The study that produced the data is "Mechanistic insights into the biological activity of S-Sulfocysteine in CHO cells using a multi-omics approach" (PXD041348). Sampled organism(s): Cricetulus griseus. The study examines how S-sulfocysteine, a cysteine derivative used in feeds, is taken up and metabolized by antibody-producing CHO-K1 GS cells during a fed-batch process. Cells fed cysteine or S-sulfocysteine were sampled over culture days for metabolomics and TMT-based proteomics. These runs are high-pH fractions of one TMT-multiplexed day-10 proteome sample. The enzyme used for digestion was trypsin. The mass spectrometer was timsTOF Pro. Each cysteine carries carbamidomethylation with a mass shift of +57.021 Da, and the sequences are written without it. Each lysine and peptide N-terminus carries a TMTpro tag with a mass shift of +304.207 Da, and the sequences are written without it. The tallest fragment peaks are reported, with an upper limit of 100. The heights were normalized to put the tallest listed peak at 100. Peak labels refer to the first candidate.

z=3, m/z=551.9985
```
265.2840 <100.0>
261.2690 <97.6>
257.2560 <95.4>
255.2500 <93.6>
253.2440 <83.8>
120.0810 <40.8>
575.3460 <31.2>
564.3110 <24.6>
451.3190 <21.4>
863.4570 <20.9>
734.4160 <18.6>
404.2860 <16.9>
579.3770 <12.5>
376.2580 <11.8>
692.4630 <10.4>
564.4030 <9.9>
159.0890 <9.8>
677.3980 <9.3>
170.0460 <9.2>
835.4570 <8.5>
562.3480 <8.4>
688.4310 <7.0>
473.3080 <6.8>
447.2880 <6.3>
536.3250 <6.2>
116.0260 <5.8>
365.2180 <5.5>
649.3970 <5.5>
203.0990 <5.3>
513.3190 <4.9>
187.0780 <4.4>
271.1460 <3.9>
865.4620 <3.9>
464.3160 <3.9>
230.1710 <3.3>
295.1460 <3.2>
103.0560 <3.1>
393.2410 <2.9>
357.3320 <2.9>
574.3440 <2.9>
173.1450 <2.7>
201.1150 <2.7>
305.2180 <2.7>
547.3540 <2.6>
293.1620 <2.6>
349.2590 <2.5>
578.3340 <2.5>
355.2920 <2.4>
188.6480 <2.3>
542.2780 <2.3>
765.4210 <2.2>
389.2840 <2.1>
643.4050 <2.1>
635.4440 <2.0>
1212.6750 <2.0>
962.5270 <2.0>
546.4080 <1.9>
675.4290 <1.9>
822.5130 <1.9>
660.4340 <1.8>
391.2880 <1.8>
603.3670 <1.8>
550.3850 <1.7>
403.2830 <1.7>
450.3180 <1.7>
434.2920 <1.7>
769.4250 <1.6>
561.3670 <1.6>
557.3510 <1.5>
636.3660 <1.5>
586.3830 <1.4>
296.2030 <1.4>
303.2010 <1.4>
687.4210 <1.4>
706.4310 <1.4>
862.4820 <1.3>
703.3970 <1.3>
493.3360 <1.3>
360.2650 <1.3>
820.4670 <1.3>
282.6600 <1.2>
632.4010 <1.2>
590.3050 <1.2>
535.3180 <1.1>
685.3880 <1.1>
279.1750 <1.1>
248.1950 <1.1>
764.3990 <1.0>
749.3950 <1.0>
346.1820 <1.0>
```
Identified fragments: y1+ +K = 451.3190 | y2+ +Q = 579.3770 | y3+ +L = 692.4630 | b1+ +V = 404.2860 | b2+ +C = 564.3110 | b3+ +L = 677.3980 | b4+ +G = 734.4160 | b5+ +E = 863.4570 | b6+ +V = 962.5270 | y1-NH3+ = 434.2920 | y2-H2O+ = 561.3670 | y2-NH3+ = 562.3480 | y3-NH3+ = 675.4290 | a3+ = 649.3970
Likeliest peptide: VCLGEVLQK
ID confidence: high, 99%
Monoisotopic mass: 1652.9781 Da; Matched intensity: 17%; Cleavages seen: 8 of 8; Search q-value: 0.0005; Measured neutral mass: 1652.974 Da; Stretches of unproven order: none